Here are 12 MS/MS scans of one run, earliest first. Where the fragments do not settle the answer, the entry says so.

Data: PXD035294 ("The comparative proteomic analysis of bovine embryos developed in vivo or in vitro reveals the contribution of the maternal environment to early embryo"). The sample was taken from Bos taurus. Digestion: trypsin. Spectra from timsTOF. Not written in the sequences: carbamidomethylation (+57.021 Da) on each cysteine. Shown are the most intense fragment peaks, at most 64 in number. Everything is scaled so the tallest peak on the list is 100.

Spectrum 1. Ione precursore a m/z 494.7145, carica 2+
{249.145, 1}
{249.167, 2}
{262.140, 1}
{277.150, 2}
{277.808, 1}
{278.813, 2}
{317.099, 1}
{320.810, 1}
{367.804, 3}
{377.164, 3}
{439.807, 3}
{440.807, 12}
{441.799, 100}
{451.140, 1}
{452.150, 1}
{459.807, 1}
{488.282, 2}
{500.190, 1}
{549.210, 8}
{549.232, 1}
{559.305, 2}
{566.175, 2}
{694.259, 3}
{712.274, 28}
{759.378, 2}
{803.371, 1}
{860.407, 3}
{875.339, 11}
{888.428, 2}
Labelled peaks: 262.14 [y2]; 277.15 [b2]; 377.16 [y3]; 451.14 [int YGDD]; 549.21 [y5]; 694.26 [y6-H2O]; 712.27 [y6]; 875.34 [y7]
Call: LYYGDDDK
Match probability: 0.99
Intensity explained: 29% | Bonds covered: 5 of 7

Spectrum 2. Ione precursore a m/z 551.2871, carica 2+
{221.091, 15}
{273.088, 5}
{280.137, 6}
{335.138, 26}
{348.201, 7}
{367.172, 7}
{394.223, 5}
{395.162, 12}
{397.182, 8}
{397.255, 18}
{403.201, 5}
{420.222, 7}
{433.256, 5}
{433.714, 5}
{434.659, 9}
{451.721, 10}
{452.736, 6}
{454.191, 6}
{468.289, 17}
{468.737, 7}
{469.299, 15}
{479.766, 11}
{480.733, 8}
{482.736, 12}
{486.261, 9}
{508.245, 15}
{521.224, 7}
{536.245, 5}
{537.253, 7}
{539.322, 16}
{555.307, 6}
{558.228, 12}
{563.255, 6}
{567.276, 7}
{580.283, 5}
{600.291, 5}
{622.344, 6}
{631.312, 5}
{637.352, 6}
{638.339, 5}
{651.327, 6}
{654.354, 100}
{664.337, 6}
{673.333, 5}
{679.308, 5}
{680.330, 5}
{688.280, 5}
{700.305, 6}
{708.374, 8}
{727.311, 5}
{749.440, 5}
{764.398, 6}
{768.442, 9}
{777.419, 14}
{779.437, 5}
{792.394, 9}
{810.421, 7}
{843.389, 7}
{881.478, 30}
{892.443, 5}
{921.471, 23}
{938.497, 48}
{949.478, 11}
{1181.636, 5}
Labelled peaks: 221.09 [b2]; 280.14 [int AAH]; 335.14 [b3]; 395.16 [int DAAH]; 397.26 [y3]; 468.29 [y4]; 539.32 [y5]; 654.35 [y6]; 688.28 [b7-NH3]; 749.44 [y7-H2O]; 881.48 [y8]; 921.47 [y9-NH3]; 938.50 [y9]
Call: YGNIDAAHLK
Match probability: 0.99
Intensity explained: 46% | Bonds covered: 7 of 9

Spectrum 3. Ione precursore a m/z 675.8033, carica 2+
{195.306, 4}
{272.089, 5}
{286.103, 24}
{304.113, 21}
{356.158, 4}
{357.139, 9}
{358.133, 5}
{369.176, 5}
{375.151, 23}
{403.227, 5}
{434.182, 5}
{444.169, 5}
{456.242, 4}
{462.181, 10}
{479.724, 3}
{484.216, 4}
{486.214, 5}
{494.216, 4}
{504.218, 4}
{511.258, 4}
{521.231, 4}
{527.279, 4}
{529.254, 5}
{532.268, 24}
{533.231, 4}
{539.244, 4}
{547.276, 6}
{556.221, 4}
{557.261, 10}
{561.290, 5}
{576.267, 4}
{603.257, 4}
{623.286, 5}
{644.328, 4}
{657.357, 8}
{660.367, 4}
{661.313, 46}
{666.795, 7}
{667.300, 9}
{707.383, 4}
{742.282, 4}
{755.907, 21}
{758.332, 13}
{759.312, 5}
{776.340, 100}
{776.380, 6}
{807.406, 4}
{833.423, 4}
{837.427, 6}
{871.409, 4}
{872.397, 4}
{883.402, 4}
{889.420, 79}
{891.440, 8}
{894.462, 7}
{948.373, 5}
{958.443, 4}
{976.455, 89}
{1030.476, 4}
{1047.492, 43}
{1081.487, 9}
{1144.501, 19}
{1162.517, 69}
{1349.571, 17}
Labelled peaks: 286.10 [b3-H2O]; 304.11 [b3]; 357.14 [b4-H2O]; 375.15 [b4]; 403.23 [y3]; 444.17 [b5-H2O]; 462.18 [b5]; 479.72 [y8-H2O²⁺]; 532.27 [y4]; 623.29 [y11-H2O²⁺]; 661.31 [y5]; 666.80 [p-H2O²⁺]; 667.30 [p-H2O²⁺+i]; 758.33 [y6-H2O]; 759.31 [y6-NH3]; 776.34 [y6]; 871.41 [y7-H2O]; 872.40 [y7-NH3]; 889.42 [y7]; 948.37 [b9]; 958.44 [y8-H2O]; 976.46 [y8]; 1047.49 [y9]; 1144.50 [y10-H2O]; 1162.52 [y10]
Call: STDASLDEELDR
Match probability: 0.99
Intensity explained: 74% | Bonds covered: 8 of 11

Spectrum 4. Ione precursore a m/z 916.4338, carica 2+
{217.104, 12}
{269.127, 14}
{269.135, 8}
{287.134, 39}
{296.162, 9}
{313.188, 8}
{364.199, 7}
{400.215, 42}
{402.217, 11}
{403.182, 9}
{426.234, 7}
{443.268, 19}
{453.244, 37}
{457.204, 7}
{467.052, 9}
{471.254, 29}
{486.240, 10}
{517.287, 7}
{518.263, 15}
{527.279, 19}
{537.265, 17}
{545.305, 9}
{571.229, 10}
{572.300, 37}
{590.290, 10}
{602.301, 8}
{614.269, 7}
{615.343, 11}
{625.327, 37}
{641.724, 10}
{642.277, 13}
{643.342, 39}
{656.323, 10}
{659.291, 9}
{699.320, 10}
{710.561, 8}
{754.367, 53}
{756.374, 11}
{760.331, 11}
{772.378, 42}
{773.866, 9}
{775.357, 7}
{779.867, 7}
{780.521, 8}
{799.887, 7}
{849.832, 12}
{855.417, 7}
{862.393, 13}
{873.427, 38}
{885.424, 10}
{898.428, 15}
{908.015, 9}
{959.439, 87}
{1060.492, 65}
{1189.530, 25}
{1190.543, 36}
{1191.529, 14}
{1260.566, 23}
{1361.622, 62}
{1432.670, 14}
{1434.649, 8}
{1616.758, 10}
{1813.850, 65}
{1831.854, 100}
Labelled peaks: 269.13 [b3-H2O]; 287.13 [b3]; 313.19 [int QAL]; 400.22 [b4]; 403.18 [int TAET]; 453.24 [b5-H2O]; 471.25 [b5]; 572.30 [b6]; 615.34 [a7]; 625.33 [b7-H2O]; 643.34 [b7]; 754.37 [b8-H2O]; 772.38 [b8]; 775.36 [y6]; 799.89 [y15-H2O²⁺]; 855.42 [b9-H2O]; 862.39 [y7]; 873.43 [b9]; 959.44 [y8]; 1060.49 [y9]; 1189.53 [y10]; 1190.54 [y10+i]; 1260.57 [y11]; 1361.62 [y12]; 1432.67 [y13]; 1616.76 [y15]; 1831.85 [p]
Call: SQALATAETPSEEIDNR
Match probability: 0.99
Intensity explained: 67% | Bonds covered: 10 of 16

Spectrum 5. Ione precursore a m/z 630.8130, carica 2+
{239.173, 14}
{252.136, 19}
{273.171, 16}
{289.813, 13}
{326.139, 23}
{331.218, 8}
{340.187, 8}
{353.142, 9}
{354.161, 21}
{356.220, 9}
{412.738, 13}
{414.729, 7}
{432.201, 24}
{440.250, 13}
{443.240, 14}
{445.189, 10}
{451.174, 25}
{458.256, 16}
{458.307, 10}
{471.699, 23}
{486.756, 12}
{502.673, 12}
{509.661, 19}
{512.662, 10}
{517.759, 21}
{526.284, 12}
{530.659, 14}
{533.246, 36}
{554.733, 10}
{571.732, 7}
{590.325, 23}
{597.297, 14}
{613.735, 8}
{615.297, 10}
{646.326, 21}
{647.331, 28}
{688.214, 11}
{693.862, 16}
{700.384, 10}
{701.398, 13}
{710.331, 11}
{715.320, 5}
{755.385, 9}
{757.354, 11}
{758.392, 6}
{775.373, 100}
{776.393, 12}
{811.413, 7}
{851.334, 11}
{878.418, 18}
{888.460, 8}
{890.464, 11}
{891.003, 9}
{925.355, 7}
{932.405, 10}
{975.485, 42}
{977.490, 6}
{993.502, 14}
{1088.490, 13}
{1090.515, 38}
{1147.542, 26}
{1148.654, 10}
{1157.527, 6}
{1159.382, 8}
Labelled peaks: 432.20 [y3]; 445.19 [int DSIE]; 533.25 [y4]; 597.30 [b6-H2O]; 615.30 [b6]; 646.33 [y5]; 757.35 [y6-H2O]; 775.37 [y6]; 811.41 [b8-H2O]; 888.46 [y7]; 975.49 [y8]; 1090.52 [y9]; 1147.54 [y10]
Call: IGDSIELTCPR
Match probability: 0.99
Intensity explained: 34% | Bonds covered: 8 of 10

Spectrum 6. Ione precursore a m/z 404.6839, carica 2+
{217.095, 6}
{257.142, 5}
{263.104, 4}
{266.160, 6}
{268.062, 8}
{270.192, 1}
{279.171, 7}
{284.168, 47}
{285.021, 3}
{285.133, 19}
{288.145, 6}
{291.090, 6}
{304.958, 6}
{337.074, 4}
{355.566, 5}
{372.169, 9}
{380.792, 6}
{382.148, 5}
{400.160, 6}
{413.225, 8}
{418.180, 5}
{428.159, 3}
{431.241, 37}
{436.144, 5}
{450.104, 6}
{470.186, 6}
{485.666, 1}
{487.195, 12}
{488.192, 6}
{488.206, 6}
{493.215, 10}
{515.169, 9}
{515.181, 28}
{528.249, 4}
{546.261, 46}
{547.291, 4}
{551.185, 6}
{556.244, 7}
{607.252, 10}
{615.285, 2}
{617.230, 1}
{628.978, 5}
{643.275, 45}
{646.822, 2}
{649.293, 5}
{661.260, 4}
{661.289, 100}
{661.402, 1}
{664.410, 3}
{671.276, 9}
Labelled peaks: 263.10 [y2]; 400.16 [b4-H2O]; 418.18 [b4]; 546.26 [b5]; 547.29 [y5]
Call: NM[+15.9949]GVKM[+15.9949]P
Match probability: 0.80

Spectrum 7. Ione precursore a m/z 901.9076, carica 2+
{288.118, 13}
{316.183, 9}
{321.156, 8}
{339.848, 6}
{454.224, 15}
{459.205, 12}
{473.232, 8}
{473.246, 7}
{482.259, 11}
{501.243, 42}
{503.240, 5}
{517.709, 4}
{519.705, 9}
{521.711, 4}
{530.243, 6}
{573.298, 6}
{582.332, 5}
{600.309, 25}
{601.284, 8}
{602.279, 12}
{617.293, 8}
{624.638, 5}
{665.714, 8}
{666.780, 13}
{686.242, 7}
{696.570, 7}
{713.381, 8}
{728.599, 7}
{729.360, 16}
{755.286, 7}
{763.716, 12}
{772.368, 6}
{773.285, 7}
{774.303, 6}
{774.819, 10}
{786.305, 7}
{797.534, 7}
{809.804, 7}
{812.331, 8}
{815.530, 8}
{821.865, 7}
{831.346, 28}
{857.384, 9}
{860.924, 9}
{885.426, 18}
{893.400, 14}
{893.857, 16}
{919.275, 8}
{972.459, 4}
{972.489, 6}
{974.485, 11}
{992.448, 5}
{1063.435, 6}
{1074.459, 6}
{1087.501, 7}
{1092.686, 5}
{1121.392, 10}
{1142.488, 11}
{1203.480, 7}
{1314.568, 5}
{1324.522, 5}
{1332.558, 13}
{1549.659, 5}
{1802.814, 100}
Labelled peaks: 321.16 [y2-NH3]; 454.22 [b5-H2O]; 501.24 [y3]; 600.31 [y4]; 601.28 [b6]; 729.36 [y5]; 821.87 [y14-H2O²⁺]; 831.35 [b8]; 857.38 [y15-H2O²⁺]; 893.40 [p-NH3²⁺]; 972.49 [y8]; 1074.46 [b11]; 1087.50 [y9]; 1203.48 [b12]; 1314.57 [y11-NH3]; 1802.81 [p]
Call: AALSEEDDSGVEVYYR
Match probability: 0.90
Intensity explained: 43% | Bonds covered: 6 of 15

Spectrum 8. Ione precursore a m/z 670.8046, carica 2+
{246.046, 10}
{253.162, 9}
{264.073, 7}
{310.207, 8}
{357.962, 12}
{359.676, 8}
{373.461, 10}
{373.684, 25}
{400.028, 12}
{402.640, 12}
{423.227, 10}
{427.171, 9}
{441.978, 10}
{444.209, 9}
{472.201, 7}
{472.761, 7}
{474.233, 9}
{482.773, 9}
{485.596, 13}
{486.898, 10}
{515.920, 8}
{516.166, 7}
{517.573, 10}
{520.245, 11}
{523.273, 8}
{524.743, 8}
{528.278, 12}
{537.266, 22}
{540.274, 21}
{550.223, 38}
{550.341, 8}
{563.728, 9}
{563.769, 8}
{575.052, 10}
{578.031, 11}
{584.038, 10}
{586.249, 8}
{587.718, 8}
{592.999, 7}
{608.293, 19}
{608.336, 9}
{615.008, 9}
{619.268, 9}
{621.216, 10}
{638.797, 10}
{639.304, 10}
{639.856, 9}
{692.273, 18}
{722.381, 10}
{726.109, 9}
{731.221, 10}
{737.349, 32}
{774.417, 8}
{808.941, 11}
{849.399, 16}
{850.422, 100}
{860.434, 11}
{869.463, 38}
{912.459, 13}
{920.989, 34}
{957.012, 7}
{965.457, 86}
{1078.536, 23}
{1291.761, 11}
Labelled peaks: 423.23 [y3]; 474.23 [y8-H2O²⁺]; 520.25 [y4-NH3]; 537.27 [y4]; 586.25 [b5-H2O]; 608.29 [y5]; 737.35 [y6]; 850.42 [y7]; 965.46 [y8]; 1078.54 [y9]
Call: DM[+15.9949]IDLEANFEK
Match probability: 0.99
Intensity explained: 34% | Bonds covered: 7 of 10

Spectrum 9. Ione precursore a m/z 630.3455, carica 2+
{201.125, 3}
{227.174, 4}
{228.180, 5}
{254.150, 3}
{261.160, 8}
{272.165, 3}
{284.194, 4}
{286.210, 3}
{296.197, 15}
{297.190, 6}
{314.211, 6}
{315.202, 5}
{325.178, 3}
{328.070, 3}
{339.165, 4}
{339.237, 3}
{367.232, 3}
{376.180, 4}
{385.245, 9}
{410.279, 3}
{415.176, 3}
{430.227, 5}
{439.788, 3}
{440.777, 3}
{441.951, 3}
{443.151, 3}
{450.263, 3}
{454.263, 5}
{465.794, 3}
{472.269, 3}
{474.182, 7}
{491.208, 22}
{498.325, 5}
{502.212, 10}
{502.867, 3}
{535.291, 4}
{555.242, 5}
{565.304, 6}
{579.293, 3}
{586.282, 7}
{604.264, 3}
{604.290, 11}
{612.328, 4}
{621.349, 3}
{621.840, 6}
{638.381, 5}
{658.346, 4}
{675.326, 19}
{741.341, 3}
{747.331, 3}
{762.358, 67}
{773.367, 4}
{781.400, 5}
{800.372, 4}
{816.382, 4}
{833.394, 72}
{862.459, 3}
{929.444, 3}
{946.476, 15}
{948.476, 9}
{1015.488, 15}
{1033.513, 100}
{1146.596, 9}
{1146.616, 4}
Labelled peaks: 227.17 [b2]; 286.21 [a3]; 296.20 [b3-H2O]; 376.18 [y3]; 385.25 [int LSLA]; 415.18 [int ALDD]; 474.18 [y4-NH3]; 491.21 [y4]; 498.33 [b5]; 586.28 [y5-H2O]; 604.29 [y5]; 638.38 [b7-H2O]; 675.33 [y6]; 762.36 [y7]; 833.39 [y8]; 929.44 [y9-NH3]; 946.48 [y9]; 1015.49 [y10-H2O]; 1033.51 [y10]; 1146.60 [y11]
Call: LLSLASALDDNK
Match probability: 0.99
Intensity explained: 69% | Bonds covered: 9 of 11

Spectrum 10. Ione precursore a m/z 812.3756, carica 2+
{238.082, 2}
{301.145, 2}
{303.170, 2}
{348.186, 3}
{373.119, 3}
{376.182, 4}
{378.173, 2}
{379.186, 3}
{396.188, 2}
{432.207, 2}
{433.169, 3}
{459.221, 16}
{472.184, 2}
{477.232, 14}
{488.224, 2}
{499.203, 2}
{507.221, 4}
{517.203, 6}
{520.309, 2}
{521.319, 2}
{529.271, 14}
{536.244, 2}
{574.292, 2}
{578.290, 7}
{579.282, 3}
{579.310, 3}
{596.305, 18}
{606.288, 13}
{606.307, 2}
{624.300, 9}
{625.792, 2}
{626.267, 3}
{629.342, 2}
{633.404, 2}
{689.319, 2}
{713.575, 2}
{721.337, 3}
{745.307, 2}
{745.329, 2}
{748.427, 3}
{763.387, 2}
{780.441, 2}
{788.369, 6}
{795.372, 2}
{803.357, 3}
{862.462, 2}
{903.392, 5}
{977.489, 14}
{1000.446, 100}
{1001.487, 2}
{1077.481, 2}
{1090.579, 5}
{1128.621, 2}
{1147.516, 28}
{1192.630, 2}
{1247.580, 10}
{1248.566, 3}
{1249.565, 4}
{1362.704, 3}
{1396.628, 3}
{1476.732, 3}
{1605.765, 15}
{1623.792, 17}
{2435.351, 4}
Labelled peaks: 348.19 [a3]; 373.12 [int PDC]; 376.18 [b3]; 396.19 [int FTF]; 459.22 [b4-H2O]; 472.18 [int PDCV]; 477.23 [b4]; 529.27 [y5]; 596.31 [a5]; 606.29 [b5-H2O]; 624.30 [b5]; 689.32 [y12-H2O²⁺]; 788.37 [y7]; 903.39 [y8]; 1000.45 [y9]; 1147.52 [y10]; 1248.57 [y11]; 1249.57 [y11+i]
Call: VEFTFPDCVPEGAR
Match probability: 0.90
Intensity explained: 60% | Bonds covered: 6 of 13

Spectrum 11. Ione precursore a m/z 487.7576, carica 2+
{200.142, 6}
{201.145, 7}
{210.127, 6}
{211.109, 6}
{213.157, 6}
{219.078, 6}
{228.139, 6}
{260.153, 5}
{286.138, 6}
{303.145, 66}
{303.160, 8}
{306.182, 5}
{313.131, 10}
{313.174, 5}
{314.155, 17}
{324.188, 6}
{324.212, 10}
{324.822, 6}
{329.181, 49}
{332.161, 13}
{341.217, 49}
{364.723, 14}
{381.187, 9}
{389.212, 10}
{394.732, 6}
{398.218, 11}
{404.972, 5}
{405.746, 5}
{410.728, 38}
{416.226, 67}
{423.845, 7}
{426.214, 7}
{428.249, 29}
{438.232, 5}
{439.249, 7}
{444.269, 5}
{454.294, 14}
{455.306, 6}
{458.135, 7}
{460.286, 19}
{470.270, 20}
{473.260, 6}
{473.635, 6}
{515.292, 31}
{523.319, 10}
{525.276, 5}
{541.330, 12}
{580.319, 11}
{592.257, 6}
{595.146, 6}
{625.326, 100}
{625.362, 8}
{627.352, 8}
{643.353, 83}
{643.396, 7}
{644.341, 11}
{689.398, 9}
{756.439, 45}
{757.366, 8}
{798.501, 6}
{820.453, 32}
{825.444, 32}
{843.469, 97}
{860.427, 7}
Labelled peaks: 219.08 [b2]; 313.17 [y5-H2O²⁺]; 314.16 [b3-H2O]; 332.16 [b3]; 643.35 [y5]; 756.44 [y6]; 843.47 [y7]
Call: MSLKNEPR
Match probability: 0.85
Intensity explained: 24% | Bonds covered: 3 of 7

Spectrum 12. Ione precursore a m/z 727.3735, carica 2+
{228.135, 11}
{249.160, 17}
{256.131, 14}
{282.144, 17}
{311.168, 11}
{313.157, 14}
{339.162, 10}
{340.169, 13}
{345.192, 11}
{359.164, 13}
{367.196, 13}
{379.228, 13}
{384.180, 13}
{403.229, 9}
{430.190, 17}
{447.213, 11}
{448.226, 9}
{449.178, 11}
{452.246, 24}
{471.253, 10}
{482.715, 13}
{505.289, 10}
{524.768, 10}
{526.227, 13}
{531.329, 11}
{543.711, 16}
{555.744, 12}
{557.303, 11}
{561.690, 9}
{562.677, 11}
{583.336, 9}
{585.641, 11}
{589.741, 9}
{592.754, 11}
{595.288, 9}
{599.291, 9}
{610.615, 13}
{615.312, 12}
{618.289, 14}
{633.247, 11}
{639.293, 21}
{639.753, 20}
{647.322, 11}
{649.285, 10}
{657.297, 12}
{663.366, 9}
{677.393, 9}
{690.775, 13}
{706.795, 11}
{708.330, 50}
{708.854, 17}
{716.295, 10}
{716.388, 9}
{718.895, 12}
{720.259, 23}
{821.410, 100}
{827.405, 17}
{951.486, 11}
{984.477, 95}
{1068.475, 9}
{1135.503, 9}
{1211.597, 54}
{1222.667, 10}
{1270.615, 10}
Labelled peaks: 228.14 [int LGG]; 282.14 [b3-H2O]; 339.16 [b4-H2O]; 430.19 [y4-NH3]; 447.21 [y4]; 452.25 [b5-H2O]; 615.31 [b6-H2O]; 708.33 [y6]; 821.41 [y7]; 984.48 [y8]; 1211.60 [y11]
Call: ELGGLYINFNADK
Match probability: 0.90
Intensity explained: 39% | Bonds covered: 5 of 12